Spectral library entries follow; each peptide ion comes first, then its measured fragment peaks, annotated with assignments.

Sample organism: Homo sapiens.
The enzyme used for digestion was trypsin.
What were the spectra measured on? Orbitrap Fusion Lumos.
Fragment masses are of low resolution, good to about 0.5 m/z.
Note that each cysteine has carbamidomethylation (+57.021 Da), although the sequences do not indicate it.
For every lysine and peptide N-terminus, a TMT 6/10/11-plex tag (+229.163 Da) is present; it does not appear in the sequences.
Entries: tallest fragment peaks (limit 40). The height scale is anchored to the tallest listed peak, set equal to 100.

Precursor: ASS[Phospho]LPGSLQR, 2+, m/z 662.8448
230.21 : 4.14
273.24 : 2.22 [a1]
286.20 : 1.39
301.26 : 6.45 [b1]
360.45 : 1.51
388.27 : 5.20 [b2]
406.29 : 1.23
439.24 : 2.16
457.31 : 16.37 [b3-H3PO4]
503.52 : 1.23
542.59 : 3.24
570.44 : 23.57 [b4-H3PO4]
585.58 : 4.70
598.94 : 41.50
599.85 : 5.10
604.94 : 100.00
622.88 : 23.39
630.44 : 12.57
644.99 : 10.76
653.92 : 19.53 [prec-H2O(2+)]
657.40 : 19.37 [y6]
752.55 : 1.30
770.42 : 14.77 [y7]
771.43 : 1.48 [y7 iso1]
793.37 : 1.69
811.46 : 2.25 [b7-H3PO4]
839.52 : 7.55 [y8-H3PO4]
906.51 : 2.02
908.53 : 4.07
924.66 : 2.38 [b8-H3PO4]
926.53 : 4.49 [y9-H3PO4]
997.42 : 1.87
1004.62 : 1.13
1034.55 : 1.45
1052.55 : 3.81 [b9-H3PO4]
1068.68 : 1.64
1070.56 : 1.32
1071.55 : 2.46
1072.60 : 3.48
1150.52 : 1.39
Match probability: 98%